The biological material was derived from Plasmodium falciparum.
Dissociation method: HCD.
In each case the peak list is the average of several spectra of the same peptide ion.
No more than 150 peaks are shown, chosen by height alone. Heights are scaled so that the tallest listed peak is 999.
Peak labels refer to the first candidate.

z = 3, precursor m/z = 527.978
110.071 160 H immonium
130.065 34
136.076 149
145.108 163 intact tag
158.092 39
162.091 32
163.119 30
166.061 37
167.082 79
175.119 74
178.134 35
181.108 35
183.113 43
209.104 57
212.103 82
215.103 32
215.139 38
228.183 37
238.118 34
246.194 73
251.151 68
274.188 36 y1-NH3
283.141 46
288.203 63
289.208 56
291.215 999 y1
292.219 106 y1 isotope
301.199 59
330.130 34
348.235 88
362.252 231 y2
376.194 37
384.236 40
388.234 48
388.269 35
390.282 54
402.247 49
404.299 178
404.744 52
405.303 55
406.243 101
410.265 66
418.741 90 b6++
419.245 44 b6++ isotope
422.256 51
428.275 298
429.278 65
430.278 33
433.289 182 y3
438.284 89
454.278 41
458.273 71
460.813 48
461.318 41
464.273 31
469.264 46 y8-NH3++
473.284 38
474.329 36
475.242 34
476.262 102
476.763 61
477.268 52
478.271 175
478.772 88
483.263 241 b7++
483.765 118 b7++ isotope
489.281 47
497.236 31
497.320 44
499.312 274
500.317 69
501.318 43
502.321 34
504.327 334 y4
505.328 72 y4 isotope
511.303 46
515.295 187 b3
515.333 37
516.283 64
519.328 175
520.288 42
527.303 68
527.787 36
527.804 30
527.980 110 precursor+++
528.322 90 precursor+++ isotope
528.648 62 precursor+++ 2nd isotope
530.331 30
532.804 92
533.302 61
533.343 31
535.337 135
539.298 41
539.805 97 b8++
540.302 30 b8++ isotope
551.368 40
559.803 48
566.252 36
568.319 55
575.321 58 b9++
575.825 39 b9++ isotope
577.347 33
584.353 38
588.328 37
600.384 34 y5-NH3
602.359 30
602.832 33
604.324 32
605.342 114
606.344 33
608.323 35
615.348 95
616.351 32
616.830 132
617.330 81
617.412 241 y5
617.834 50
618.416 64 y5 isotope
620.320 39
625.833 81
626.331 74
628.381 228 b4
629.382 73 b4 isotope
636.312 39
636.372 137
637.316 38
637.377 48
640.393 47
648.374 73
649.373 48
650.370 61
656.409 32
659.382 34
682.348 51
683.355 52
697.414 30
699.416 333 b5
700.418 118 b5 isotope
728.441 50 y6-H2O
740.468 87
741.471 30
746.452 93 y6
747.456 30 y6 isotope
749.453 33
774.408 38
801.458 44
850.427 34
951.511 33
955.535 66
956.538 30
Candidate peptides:
1) [iTRAQ4plex]-IQELAHELAAAK[iTRAQ4plex], high
Mods: an iTRAQ 4-plex tag on the N-terminus and an iTRAQ 4-plex tag on K12
Cleavages seen: 9 of 11
Residues whose order the peaks leave open: I1-E3